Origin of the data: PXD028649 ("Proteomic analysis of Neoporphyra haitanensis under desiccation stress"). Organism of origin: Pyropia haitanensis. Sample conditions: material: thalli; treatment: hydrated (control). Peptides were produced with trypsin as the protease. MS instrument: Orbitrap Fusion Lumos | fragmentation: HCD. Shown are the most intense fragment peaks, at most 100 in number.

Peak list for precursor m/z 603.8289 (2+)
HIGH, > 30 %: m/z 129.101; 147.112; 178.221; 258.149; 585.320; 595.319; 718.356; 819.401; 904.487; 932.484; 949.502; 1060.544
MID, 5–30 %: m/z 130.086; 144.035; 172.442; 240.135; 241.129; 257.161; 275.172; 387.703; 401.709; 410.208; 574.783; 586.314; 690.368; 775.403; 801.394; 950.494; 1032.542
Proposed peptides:
- TRPFSETLQK, 99%
Mods: none | Chemical formula: C53H87N15O17 | Calculated mass: 1205.6404 Da | Precursor mass error: +2.3 ppm | Intensity explained: 76% | Bond coverage: 5 of 9 | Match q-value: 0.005 | Precursor neutral mass: 1205.643 Da | Residues the ladder does not order: T1-R2, P3-E6
Peak labels: 147.112 [y1]; 275.172 [y2]; 949.502 [y8]; 718.356 [b6]; 819.401 [b7]; 410.208 [b7²⁺]; 932.484 [b8]; 1060.544 [b9]; 129.101 [y1-H2O]; 130.086 [y1-NH3]; 257.161 [y2-H2O]; 258.149 [y2-NH3]; 241.129 [b2-NH3]; 801.394 [b7-H2O]; 904.487 [a8]; 595.319 [precursor-NH3²⁺]